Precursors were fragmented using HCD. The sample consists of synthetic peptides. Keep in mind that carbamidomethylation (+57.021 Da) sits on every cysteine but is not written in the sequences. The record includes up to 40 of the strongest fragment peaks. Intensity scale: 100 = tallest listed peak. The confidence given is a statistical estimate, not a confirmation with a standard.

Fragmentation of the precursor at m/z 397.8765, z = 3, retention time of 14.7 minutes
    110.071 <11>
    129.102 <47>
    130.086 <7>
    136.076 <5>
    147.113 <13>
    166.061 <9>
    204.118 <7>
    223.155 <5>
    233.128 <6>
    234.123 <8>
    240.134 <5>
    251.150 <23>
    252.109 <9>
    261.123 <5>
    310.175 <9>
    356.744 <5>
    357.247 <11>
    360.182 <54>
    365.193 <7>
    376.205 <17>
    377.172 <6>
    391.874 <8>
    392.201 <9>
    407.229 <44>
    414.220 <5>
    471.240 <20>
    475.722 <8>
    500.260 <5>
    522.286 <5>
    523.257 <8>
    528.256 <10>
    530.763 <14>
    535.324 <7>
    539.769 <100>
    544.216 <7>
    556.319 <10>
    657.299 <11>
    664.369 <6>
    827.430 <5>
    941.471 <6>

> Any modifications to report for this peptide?
No, none.

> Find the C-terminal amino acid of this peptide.
Lysine, i.e. K.

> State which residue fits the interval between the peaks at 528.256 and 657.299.
Measured gap 129.043 versus residue mass 129.043: a match to glutamate (E).

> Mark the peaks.
147.113 is y1+ +K, 310.175 is y2+ +Y, 407.229 is y3+ +P, 204.118 is y3++, 535.324 is y4+ +K, 664.369 is y5+ +E, 827.430 is y6+ +Y, 414.220 is y6++, 941.471 is y7+ +N, 471.240 is y7++, 539.769 is y8++ +H, 360.182 is y8+++, 251.150 is b2+ +IH, 365.193 is b3+ +N, 528.256 is b4+ +Y, 657.299 is b5+ +E, 523.257 is b8++ +KPY, 129.102 is y1-H2O+, 130.086 is y1-NH3+, 530.763 is y8-H2O++, 223.155 is a2+, 500.260 is a4+, 391.874 is parent-H2O+++, 392.201 is parent-NH3+++, 233.128 is int(PY-CO), 252.109 is int(HN), 261.123 is int(PY), 544.216 is int(HNYE), 110.071 is H immonium, 136.076 is Y immonium

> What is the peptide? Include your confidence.
IHNYEKPYK
How sure: firm